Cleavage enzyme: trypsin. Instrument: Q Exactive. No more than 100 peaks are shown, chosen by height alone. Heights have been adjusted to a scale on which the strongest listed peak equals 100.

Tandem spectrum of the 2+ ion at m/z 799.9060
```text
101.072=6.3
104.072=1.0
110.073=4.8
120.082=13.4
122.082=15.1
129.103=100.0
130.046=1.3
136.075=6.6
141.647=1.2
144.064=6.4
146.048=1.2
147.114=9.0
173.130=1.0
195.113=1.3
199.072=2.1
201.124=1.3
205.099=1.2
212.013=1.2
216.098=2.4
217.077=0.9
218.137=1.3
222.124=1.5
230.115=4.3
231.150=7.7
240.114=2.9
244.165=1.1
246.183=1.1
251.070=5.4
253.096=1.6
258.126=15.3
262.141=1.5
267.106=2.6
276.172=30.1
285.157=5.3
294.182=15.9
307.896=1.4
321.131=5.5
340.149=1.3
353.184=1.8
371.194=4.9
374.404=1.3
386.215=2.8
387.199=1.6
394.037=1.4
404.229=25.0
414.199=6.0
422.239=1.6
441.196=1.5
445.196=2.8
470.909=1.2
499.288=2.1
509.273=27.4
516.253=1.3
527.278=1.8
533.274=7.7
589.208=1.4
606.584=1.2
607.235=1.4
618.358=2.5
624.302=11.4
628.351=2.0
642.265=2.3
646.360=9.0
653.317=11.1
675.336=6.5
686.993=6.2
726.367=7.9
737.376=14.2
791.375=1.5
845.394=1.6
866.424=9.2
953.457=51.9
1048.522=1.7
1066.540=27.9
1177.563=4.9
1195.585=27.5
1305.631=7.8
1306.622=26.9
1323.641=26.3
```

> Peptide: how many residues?
Residues: 13.

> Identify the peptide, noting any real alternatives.
1) FKQEISELDSQFK [confident, 99%]

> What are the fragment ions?
101.072 (imm Q); 120.082 (imm F); 129.103 (y1-H2O); 147.114 (y1); 173.130 (int. IS-CO); 201.124 (int. IS); 216.098 (int. SQ); 276.172 (b2); 294.182 (y2); 353.184 (int. QEI-H2O); 371.194 (int. QEI); 386.215 (b3-H2O); 387.199 (b3-NH3); 404.229 (b3); 422.239 (y3); 499.288 (int. KQEI); 509.273 (y4); 516.253 (b4-NH3); 533.274 (b4); 618.358 (a5); 624.302 (y5); 628.351 (b5-H2O); 646.360 (b5); 653.317 (b11 2+); 726.367 (y12 2+); 737.376 (y6); 845.394 (b7-NH3); 866.424 (y7); 953.457 (y8); 1048.522 (y9-H2O); 1066.540 (y9); 1177.563 (b10); 1195.585 (y10); 1305.631 (b11); 1306.622 (y11-NH3); 1323.641 (y11)

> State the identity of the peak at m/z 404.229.
The m/z 404.229 peak is b3, meaning the first 3 residues (FKQ), charge 1+.

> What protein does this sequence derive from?
Uncharacterized protein (GSPATT00014527001, A0D964), residues 317 to 329.